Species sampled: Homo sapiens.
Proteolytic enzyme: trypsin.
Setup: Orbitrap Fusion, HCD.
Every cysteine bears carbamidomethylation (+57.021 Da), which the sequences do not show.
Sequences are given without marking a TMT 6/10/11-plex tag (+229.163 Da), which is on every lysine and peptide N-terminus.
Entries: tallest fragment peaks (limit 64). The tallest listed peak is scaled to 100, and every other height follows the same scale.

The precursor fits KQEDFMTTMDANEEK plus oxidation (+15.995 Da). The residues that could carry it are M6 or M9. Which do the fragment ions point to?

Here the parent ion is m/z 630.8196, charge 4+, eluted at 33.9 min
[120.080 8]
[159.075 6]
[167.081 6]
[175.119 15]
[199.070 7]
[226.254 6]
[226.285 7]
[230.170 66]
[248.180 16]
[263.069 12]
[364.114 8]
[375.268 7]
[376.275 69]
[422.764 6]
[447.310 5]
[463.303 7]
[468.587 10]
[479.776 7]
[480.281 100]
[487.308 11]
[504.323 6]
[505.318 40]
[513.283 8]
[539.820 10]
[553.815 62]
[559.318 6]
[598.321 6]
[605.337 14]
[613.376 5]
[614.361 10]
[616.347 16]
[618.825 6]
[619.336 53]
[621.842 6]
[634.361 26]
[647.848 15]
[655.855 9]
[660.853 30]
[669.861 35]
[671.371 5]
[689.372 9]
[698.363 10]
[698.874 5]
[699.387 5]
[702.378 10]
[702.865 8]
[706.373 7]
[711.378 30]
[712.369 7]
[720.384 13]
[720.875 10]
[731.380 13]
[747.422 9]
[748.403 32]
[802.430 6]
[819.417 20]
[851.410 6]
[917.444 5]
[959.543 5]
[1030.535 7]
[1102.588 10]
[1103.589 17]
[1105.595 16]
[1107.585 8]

Answer: M9 (KQEDFMTTM(ox)DANEEK). Placement on M9 fits b6(2+) at 619.336, b7(2+) at 669.861 and b8(2+) at 720.384; placement on M6 does not.

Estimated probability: 99%
Identified fragments:
376.275 → y1
505.318 → y2
634.361 → y3
748.403 → y4
422.764 → b3(2+)
480.281 → b4(2+)
553.815 → b5(2+)
619.336 → b6(2+)
669.861 → b7(2+)
720.384 → b8(2+)
851.410 → b10(2+)
487.308 → y2-18
616.347 → y3-18
731.380 → y4-17
917.444 → y6-17
660.853 → b7-18(2+)
711.378 → b8-18(2+)
263.069 → int. M(ox)D
364.114 → int. TM(ox)D
120.080 → imm(F)
230.170 → tag ion